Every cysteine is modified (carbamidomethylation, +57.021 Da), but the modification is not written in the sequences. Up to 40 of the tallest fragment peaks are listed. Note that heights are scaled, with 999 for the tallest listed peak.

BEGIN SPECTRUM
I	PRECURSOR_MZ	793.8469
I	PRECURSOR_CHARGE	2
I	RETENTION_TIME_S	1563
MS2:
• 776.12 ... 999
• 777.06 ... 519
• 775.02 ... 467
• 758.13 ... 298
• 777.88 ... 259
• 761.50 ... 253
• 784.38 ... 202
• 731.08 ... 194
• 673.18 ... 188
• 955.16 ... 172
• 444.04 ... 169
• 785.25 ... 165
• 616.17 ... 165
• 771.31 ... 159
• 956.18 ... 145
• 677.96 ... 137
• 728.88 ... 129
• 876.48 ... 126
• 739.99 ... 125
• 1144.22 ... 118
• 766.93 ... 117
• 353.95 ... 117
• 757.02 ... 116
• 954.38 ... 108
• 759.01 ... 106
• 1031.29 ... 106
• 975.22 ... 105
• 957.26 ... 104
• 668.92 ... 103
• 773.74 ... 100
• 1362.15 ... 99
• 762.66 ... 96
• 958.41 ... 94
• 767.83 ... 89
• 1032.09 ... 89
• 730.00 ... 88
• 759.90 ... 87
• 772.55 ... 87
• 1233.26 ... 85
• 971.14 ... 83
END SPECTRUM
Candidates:
#1 SHETTGGWDTAPDGR	0.99
Precursor mass error: +2.2 ppm
Intensity explained: 13%
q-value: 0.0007
Peptide ends: one end was not made by the enzyme
Stretches of unproven order: S1-E3, G6-W8, T10-A11, P12-R15
Peaks accounted for:
731.08  y7+
444.04  y4+
616.17  y6+
353.95  b3+
1031.29  y10+
1233.26  y12+
971.14  b9+

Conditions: Digestion enzyme: trypsin. How were the ions fragmented? By CID. Fragment tolerance: 0.5 m/z.